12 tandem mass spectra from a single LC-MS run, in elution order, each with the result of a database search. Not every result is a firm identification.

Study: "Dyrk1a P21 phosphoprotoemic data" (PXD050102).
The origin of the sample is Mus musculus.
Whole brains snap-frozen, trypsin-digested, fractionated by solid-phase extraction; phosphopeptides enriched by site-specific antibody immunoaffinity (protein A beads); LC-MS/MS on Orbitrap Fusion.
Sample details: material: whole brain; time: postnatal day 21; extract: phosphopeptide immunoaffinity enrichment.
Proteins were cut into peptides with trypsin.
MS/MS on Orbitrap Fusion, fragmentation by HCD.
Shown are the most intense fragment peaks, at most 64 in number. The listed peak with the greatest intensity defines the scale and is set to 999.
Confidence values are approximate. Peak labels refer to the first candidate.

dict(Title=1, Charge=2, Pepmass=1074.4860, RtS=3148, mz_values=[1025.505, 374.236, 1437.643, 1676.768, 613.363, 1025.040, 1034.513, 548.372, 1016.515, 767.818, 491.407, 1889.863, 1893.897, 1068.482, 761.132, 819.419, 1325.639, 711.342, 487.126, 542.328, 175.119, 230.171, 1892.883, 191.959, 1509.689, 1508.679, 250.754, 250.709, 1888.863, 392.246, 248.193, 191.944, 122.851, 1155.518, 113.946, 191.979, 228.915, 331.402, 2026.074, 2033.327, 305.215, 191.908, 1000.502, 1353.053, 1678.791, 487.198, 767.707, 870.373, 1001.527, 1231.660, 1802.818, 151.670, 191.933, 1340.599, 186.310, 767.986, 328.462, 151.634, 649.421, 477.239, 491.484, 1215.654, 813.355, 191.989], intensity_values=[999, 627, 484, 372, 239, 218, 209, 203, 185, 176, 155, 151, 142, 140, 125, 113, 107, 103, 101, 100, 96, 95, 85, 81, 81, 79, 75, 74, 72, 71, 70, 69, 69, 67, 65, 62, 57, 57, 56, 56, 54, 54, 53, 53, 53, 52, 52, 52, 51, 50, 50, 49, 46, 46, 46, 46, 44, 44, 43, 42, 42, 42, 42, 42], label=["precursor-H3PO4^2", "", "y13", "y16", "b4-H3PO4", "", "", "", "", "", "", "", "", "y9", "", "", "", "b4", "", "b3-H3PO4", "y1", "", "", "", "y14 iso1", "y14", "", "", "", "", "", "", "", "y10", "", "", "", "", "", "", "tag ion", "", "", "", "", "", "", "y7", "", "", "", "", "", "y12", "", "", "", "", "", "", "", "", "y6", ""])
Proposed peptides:
1. [TMTpro]-S[Phospho]PAAPGQSPTGSVC[Carbamidomethyl]YER (near certain, 99%)
Explained intensity: 39%
Bond coverage: 9 of 16
Observed mass: 2146.957 Da

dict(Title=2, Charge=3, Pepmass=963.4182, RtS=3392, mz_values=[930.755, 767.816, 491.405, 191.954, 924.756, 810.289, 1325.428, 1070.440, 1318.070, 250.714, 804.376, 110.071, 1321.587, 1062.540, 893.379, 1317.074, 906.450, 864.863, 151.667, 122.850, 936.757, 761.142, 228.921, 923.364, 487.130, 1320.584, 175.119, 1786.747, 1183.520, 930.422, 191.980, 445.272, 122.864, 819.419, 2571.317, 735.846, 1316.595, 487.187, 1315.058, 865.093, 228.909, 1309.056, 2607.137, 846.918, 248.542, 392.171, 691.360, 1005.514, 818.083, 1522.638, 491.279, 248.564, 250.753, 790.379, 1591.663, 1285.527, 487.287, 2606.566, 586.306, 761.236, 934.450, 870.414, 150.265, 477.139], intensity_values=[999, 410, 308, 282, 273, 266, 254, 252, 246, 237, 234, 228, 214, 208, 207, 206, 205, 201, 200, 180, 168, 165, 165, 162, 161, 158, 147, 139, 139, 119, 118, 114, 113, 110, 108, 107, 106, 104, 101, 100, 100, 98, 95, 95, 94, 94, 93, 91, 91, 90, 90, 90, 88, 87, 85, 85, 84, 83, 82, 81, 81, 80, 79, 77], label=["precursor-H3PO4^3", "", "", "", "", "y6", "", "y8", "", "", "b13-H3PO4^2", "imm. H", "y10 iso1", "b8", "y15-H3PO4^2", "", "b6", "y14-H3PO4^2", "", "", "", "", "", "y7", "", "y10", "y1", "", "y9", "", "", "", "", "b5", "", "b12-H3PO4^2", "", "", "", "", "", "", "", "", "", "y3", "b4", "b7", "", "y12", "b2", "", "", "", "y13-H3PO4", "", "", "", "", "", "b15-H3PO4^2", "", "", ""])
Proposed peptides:
1. [TMTpro]-GEAEQSVGHS[Phospho]SDHLFIC[Carbamidomethyl]EEC[Carbamidomethyl]GR (very likely, 95%)
2. [TMTpro]-GEAEQSVGHSS[Phospho]DHLFIC[Carbamidomethyl]EEC[Carbamidomethyl]GR (long shot, 5%)
Same sequence; the site is what is uncertain.
Explained intensity: 43%
Bond coverage: 14 of 21
Observed mass: 2887.233 Da

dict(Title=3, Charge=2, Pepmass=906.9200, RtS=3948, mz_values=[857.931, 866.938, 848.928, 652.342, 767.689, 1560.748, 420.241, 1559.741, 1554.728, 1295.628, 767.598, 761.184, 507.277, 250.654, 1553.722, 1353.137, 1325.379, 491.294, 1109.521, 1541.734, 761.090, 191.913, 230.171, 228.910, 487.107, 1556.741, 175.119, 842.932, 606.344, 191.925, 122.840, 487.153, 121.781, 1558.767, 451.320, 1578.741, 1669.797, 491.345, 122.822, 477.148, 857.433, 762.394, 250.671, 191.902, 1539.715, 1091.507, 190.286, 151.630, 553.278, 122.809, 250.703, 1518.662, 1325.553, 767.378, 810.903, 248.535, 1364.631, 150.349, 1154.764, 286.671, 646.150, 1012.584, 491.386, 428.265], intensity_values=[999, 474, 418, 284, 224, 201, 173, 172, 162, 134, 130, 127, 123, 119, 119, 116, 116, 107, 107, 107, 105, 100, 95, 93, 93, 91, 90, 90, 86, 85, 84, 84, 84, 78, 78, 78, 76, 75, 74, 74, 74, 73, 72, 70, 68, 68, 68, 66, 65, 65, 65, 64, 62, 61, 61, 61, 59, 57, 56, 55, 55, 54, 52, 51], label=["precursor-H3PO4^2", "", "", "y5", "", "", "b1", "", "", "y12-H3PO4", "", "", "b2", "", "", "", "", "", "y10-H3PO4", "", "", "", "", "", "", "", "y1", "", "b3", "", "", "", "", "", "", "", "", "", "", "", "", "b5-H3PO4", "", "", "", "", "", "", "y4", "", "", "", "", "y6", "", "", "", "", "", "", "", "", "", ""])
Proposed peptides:
1. [TMTpro]-DSVS[Phospho]SVSDVSQYR (toss-up, 40%)
2. [TMTpro]-DSVSS[Phospho]VSDVSQYR (long shot, 35%)
3. [TMTpro]-DSVSSVS[Phospho]DVSQYR (long shot, 20%)
Same sequence; the site is what is uncertain.
Observed mass: 1811.825 Da

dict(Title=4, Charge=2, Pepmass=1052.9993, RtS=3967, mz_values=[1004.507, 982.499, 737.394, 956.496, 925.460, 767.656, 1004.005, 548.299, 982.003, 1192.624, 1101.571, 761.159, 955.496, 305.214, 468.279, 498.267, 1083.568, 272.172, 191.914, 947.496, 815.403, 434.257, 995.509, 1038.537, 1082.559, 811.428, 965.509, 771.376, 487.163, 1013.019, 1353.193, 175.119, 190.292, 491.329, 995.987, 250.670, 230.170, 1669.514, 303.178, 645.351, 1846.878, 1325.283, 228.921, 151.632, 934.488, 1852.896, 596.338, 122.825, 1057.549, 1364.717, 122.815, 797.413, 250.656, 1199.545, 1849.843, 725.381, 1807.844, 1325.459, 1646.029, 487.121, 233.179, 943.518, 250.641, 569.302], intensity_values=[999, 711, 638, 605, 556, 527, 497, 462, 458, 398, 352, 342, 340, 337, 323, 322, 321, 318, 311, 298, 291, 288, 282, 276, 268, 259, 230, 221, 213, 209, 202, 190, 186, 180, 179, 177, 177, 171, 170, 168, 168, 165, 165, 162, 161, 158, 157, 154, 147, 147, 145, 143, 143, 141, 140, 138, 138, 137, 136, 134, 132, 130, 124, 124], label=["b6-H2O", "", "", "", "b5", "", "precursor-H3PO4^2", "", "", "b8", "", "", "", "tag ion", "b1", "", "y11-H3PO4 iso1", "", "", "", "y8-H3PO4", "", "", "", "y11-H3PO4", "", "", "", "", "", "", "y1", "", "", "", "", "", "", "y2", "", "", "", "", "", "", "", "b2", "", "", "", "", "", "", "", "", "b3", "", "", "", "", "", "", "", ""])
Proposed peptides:
1. [TMTpro]-YQEAEPGIPGSTTS[Phospho]QR (toss-up, 50%)
2. [TMTpro]-YQEAEPGIPGS[Phospho]TTSQR (long shot, 20%)
3. [TMTpro]-YQEAEPGIPGST[Phospho]TSQR (long shot, 10%)
4. [TMTpro]-YQEAEPGIPGSTT[Phospho]SQR (long shot, 10%)
Same sequence; the site is what is uncertain.
Observed mass: 2103.984 Da

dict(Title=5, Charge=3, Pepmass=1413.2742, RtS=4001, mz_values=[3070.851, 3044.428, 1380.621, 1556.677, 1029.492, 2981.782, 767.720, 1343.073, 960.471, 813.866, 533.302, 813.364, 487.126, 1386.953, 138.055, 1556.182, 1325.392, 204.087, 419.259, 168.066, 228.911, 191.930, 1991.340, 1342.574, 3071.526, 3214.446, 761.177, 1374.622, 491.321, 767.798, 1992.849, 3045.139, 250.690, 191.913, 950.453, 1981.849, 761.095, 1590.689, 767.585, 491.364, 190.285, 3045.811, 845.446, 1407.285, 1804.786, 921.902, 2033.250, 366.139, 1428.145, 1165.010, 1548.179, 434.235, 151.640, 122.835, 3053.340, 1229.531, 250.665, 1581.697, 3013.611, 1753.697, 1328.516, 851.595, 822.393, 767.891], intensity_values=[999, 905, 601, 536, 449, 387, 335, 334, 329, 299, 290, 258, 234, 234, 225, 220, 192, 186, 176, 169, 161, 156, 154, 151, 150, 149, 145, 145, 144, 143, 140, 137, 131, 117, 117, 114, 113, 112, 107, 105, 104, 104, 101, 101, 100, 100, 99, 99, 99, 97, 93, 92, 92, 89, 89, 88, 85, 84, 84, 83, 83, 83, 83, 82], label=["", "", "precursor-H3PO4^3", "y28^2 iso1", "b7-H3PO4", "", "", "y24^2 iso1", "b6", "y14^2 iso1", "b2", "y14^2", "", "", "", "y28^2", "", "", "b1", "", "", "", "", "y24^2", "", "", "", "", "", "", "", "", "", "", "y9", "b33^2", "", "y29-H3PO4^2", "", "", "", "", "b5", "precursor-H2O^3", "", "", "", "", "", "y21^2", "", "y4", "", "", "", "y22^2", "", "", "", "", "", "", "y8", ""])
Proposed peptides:
1. [TMTpro]-NNPSQDS[Phospho]PC[Carbamidomethyl]GLPEEGTLSETDRETC[Carbamidomethyl]EQASTESATR (very likely, 90%)
Explained intensity: 37%
Bond coverage: 13 of 34
Observed mass: 4236.801 Da

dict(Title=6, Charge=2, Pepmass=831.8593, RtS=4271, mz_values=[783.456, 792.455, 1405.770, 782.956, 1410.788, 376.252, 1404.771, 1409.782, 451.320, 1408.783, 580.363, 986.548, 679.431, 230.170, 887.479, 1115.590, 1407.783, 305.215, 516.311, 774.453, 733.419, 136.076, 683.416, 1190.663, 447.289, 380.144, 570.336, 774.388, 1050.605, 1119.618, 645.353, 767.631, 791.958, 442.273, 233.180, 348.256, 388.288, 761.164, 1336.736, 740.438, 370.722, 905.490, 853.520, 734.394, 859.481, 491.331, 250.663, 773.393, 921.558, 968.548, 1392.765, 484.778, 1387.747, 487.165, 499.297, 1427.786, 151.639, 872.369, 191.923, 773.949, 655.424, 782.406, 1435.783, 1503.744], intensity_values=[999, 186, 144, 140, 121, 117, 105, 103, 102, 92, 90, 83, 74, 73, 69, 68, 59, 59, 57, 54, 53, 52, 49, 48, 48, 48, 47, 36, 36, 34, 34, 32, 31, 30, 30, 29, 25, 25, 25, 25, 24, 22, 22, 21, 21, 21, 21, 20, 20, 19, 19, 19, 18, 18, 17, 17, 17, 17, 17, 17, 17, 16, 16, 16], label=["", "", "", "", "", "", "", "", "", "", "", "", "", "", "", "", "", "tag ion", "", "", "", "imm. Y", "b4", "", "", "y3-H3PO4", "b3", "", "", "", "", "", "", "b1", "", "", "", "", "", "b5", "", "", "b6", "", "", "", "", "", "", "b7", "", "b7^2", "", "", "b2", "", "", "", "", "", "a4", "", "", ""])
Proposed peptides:
1. [TMTpro]-HGAIGLDGC[Carbamidomethyl]YS[Phospho]E (very likely, 90%)
Explained intensity: 10%
Bond coverage: 7 of 11
Observed mass: 1661.704 Da

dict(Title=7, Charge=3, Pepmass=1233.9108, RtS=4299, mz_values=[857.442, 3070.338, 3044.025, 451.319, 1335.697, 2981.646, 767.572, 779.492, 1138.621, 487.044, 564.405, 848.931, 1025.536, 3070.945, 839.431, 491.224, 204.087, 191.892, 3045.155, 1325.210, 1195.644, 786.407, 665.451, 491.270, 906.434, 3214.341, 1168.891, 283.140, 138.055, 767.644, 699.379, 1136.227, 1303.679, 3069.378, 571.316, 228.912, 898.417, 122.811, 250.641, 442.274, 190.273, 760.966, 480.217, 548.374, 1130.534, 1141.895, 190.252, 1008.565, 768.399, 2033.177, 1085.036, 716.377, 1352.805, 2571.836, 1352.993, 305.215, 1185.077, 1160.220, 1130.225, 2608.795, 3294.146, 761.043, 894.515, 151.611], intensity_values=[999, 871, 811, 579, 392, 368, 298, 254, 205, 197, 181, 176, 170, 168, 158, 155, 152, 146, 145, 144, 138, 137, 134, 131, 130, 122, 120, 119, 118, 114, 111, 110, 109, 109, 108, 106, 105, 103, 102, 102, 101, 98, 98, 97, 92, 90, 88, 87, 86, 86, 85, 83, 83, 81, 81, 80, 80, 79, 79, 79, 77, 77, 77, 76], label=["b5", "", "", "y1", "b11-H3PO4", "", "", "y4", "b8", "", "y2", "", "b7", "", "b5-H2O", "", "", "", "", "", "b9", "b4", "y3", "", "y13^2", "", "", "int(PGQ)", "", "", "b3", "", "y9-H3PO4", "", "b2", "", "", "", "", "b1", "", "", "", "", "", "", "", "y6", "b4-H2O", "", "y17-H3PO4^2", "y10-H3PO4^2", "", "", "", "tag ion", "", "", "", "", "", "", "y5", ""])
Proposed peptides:
1. [TMTpro]-HEQSAPALGGT[Phospho]PEQTPGQQS[Phospho]PENDNTIK[TMTpro] (very likely, 85%)
2. [TMTpro]-HEQSAPALGGTPEQT[Phospho]PGQQS[Phospho]PENDNTIK[TMTpro] (long shot, 15%)
Same sequence; the site is what is uncertain.
Explained intensity: 41%
Bond coverage: 15 of 27
Observed mass: 3698.711 Da

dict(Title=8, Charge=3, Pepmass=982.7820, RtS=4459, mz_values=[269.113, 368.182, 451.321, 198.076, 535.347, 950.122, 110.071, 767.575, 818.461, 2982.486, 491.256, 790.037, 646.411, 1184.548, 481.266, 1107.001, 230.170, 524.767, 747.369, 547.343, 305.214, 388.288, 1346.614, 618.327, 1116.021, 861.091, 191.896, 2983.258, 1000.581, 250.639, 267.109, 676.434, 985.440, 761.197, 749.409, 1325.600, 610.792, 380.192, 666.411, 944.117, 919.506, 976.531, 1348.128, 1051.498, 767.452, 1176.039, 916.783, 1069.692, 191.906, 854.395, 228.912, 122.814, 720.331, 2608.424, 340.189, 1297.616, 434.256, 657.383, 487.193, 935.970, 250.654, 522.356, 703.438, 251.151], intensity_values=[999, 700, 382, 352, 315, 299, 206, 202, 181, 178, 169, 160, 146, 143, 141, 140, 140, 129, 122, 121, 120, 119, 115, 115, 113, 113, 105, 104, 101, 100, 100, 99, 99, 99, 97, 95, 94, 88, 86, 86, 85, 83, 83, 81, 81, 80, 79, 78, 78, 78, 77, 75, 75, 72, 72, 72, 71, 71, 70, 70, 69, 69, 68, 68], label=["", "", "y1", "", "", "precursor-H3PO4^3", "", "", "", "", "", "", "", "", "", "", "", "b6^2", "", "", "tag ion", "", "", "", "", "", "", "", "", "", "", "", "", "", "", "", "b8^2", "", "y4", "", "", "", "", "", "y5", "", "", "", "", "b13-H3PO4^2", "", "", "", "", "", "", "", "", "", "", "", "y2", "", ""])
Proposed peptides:
1. [TMTpro]-RDDIEDGDSMISS[Phospho]ATSDTGSAK[TMTpro] (toss-up, 40%)
2. [TMTpro]-RDDIEDGDSMIS[Phospho]SATSDTGSAK[TMTpro] (long shot, 30%)
3. [TMTpro]-RDDIEDGDS[Phospho]MISSATSDTGSAK[TMTpro] (long shot, 15%)
4. something unlisted (long shot, 15%)
Same sequence; the site is what is uncertain.
Observed mass: 2945.324 Da

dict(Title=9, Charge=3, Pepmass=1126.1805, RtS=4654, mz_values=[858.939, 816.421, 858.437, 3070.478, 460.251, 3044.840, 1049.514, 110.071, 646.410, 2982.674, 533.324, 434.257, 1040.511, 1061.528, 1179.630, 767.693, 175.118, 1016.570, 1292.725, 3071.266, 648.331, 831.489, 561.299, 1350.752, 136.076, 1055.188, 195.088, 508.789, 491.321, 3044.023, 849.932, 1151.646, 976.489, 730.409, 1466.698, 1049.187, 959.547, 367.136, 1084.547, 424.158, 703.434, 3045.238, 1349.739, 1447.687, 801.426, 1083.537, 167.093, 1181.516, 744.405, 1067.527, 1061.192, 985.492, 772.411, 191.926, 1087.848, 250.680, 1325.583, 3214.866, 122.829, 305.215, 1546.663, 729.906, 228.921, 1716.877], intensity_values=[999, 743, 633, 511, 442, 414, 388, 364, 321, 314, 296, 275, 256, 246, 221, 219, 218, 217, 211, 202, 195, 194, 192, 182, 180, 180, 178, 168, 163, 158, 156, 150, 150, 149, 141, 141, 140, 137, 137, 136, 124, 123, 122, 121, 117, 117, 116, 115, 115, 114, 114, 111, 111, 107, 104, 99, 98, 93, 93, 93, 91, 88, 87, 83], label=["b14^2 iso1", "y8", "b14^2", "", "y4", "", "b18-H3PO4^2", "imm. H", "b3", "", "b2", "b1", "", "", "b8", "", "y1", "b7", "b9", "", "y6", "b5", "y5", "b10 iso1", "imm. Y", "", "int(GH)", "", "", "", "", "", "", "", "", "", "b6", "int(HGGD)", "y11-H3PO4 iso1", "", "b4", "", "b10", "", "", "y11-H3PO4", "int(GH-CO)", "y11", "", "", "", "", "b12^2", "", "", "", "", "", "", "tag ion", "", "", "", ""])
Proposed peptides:
1. [TMTpro]-EVLGQQGYIGHGGDPSS[Phospho]EPTS[Phospho]PASTPSTR (toss-up, 60%)
2. [TMTpro]-EVLGQQGYIGHGGDPS[Phospho]SEPTS[Phospho]PASTPSTR (long shot, 30%)
Same sequence; the site is what is uncertain.
Observed mass: 3375.520 Da

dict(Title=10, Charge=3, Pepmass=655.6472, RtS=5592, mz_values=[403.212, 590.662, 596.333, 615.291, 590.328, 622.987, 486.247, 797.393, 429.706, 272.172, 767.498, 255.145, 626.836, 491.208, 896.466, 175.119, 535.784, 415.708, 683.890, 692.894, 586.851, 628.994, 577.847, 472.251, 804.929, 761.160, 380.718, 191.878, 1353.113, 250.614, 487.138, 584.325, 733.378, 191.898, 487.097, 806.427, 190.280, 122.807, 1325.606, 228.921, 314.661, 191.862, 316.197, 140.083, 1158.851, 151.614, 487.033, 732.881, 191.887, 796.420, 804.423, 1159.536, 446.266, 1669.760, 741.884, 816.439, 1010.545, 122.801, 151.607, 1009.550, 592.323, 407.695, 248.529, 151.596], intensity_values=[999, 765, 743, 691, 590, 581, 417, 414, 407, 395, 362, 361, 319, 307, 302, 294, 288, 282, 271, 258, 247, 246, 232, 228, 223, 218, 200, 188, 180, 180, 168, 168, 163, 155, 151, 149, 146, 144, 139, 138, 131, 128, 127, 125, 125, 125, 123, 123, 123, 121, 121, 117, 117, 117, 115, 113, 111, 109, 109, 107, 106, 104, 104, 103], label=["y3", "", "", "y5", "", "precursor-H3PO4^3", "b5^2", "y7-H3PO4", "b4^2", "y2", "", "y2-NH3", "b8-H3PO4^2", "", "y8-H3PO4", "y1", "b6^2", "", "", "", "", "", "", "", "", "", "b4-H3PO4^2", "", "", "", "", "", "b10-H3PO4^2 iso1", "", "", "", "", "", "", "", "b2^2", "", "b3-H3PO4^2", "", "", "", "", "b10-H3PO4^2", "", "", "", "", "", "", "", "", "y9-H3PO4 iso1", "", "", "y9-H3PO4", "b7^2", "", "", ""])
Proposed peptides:
1. [TMTpro]-RS[Phospho]TELVLS[Phospho]PDMPR (likely, 75%)
2. [TMTpro]-RST[Phospho]ELVLS[Phospho]PDMPR (long shot, 25%)
Same sequence; the site is what is uncertain.
Observed mass: 1963.920 Da

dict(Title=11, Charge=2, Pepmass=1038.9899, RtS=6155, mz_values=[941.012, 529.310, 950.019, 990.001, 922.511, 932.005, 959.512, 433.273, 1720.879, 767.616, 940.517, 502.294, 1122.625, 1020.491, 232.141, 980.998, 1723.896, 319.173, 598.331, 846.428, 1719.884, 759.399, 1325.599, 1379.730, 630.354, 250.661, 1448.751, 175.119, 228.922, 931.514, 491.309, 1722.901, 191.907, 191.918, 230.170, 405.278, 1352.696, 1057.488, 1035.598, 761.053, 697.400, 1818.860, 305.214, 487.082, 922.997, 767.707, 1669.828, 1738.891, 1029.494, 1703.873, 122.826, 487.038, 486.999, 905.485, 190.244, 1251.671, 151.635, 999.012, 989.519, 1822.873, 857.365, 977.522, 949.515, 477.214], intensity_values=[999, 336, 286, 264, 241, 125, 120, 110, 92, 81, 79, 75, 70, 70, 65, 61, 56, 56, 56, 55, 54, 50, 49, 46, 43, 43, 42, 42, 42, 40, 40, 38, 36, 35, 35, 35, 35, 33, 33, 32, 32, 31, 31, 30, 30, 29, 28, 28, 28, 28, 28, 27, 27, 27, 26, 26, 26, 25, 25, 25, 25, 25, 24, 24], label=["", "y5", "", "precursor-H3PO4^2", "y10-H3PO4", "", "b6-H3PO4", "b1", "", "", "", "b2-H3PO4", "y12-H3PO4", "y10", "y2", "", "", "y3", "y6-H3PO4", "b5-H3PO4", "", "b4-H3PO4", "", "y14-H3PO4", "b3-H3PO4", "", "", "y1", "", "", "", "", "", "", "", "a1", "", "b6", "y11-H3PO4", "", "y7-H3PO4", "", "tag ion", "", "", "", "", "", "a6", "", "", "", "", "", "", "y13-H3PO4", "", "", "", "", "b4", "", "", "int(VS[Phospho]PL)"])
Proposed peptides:
1. [TMTpro]-QS[Phospho]QESLPGAVS[Phospho]PLSGR (near certain, 99%)
Explained intensity: 41%
Bond coverage: 7 of 15
Observed mass: 2075.965 Da

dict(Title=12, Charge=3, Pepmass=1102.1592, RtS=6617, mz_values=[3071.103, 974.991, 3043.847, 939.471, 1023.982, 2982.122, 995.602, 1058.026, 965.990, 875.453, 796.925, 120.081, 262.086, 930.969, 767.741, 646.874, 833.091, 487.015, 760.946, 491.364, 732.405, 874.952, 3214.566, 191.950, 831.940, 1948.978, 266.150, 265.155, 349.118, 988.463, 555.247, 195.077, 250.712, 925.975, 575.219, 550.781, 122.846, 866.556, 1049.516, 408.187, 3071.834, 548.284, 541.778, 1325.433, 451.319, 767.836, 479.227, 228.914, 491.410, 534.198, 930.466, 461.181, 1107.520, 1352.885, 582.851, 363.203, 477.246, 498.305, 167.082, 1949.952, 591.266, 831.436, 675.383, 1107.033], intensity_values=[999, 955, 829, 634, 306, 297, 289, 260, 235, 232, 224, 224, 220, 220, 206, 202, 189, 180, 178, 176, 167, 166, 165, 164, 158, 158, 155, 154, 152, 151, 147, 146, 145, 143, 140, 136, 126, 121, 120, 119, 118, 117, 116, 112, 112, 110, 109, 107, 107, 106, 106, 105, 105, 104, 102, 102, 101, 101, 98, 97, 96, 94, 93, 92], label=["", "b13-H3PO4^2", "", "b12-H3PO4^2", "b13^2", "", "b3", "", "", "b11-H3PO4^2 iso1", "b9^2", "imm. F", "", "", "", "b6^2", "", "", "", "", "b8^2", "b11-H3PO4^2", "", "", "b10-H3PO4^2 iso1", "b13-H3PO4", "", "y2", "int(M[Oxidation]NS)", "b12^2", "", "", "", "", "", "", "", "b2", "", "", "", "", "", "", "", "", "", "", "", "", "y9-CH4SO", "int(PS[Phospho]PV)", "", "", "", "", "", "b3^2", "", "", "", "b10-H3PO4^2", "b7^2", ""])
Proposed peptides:
1. [TMTpro]-EK[TMTpro]EPAEGNES[Phospho]SEAPS[Phospho]PVNAM[Oxidation]NSFV (likely, 75%)
2. [TMTpro]-EK[TMTpro]EPAEGNES[Phospho]SEAPSPVNAM[Oxidation]NS[Phospho]FV (long shot, 20%)
Same sequence; the site is what is uncertain.
Observed mass: 3303.456 Da